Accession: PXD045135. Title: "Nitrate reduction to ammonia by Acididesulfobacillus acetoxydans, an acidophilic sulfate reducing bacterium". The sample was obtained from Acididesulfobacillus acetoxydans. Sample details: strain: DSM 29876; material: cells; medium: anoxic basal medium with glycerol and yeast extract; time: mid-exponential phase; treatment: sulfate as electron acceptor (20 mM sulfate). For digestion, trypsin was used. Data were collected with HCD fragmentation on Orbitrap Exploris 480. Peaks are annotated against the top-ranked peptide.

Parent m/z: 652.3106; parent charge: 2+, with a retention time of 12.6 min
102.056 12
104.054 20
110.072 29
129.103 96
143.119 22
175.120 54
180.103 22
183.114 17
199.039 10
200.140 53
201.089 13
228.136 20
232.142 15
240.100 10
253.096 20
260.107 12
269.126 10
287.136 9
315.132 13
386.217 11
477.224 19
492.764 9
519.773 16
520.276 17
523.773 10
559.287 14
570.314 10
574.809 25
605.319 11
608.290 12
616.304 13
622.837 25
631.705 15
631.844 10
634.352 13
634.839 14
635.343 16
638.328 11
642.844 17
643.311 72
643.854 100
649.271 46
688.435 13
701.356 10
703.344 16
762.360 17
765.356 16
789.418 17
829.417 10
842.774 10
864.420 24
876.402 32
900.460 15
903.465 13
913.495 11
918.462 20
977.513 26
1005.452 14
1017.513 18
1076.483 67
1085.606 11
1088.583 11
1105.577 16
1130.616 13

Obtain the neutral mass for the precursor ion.
1302.607 Da, where the mass equals 2 times (m/z − 1.00728).

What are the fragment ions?
102.056 → imm E
104.054 → imm M
175.120 → y1
200.140 → a2
228.136 → b2
315.132 → AEN internal
477.224 → y4
643.311 → precursor-H2O(2+)
649.271 → y6
762.360 → y7
876.402 → y8
1005.452 → y9
1076.483 → y10

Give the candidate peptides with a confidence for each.
  QVAENLGDNGMR (confidence 0.99)

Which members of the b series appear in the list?
b2.

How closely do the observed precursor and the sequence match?
Against the calculated m/z of 652.3066, the error is +6.1 ppm.

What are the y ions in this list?
y1, y4, y6, y7, y8, y9 and y10.